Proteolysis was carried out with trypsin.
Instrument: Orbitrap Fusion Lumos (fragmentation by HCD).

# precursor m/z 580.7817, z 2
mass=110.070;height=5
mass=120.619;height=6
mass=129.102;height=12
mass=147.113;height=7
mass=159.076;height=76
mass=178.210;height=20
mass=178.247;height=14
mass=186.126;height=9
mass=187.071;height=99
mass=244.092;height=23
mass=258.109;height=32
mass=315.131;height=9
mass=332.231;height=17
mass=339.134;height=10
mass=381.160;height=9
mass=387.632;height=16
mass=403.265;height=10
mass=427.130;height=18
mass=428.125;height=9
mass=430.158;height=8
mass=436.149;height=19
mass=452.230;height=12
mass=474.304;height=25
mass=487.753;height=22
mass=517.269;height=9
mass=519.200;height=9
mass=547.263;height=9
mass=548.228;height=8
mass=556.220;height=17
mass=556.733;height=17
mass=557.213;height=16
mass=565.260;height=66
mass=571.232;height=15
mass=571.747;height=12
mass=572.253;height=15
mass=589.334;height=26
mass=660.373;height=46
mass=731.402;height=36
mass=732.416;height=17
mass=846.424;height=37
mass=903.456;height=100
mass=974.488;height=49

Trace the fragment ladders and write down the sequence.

The precursor's neutral mass is 1159.549 Da, given m/z 580.7817 and charge 2+.

y ions read from the C-terminal end; the starting point is water plus a proton (19.018):
y1 147.113: +128.095 = K
y3 332.231: +185.118 = possibly G + K (order not shown)
y4 403.265: +71.034 = A
y5 474.304: +71.039 = A
y6 589.334: +115.030 = D
y7 660.373: +71.039 = A
y8 731.402: +71.029 = A
y9 846.424: +115.022 = D
y10 903.456: +57.032 = G
y11 974.488: +71.032 = A
From the last y ion up to MH+: 186.07 = possibly W, or A + D, or E + G (order not shown)

b ions, from the N-terminus, starting at a proton (1.007):
b ion 187.071: +186.064 = possibly W, or A + D, or E + G (order not shown)
b ion 258.109: +71.038 = A
b ion 315.131: +57.022 = G
b ion 430.158: +115.027 = D

Result: [gap 186.064]AGDAADAA[gap 185.118]K, incomplete where a mass is shown.

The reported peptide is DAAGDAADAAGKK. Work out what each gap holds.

- DA: calculated 186.064, observed 186.064
- GK: calculated 185.116, observed 185.118
Total: 1159.547 Da calculated, 1159.549 Da from the precursor.

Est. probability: 99%
Fragment annotation:
| m/z | ion |
|---|---|
| 129.10 | y1-H2O+ |
| 147.11 | y1+ |
| 159.08 | a2+ |
| 187.07 | b2+ |
| 244.09 | int(AGD) |
| 258.11 | b3+ |
| 315.13 | b4+ |
| 332.23 | y3+ |
| 403.27 | y4+ |
| 430.16 | b5+ |
| 452.23 | y10++ |
| 474.30 | y5+ |
| 487.75 | y11++ |
| 589.33 | y6+ |
| 660.37 | y7+ |
| 731.40 | y8+ |
| 846.42 | y9+ |
| 903.46 | y10+ |
| 974.49 | y11+ |